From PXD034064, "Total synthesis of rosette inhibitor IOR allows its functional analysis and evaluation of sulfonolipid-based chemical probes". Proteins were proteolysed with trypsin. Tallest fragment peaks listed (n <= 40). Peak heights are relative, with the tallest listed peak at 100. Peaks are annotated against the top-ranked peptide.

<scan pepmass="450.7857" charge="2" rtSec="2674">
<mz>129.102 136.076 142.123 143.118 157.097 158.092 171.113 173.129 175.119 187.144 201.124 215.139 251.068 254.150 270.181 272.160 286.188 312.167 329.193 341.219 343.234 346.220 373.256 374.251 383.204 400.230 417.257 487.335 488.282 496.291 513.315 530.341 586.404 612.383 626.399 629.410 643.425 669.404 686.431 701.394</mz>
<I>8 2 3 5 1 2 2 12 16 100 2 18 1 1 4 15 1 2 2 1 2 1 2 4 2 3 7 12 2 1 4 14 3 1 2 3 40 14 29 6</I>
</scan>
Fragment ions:
- 175.119: y(1)
- 346.220: y(2)
- 417.257: y(3)
- 530.341: y(4)
- 629.410: y(5)
- 686.431: y(6)
- 215.139: b(2)
- 272.160: b(3)
- 158.092: y(1)-NH3
- 329.193: y(2)-NH3
- 400.230: y(3)-NH3
- 513.315: y(4)-NH3
- 612.383: y(5)-NH3
- 669.404: y(6)-NH3
- 254.150: b(3)-H2O
- 187.144: a(2)
- 129.102: int(GV-CO)
- 143.118: int(LG-CO)
- 157.097: int(GV)
- 171.113: int(LG)
- 270.181: int(LGV)
- 341.219: int(GVLA)
Proposed peptides:
  TLGVLAK[Carbamyl]R: strong
Modified residues: carbamylation on K7
Chemical formula: C39H73N13O11
Precursor error: +1.8 ppm
Intensity explained: 72%
Protein's organism: Salpingoeca rosetta
Observed mass: 899.557 Da
Order not shown by the fragments: T1-L2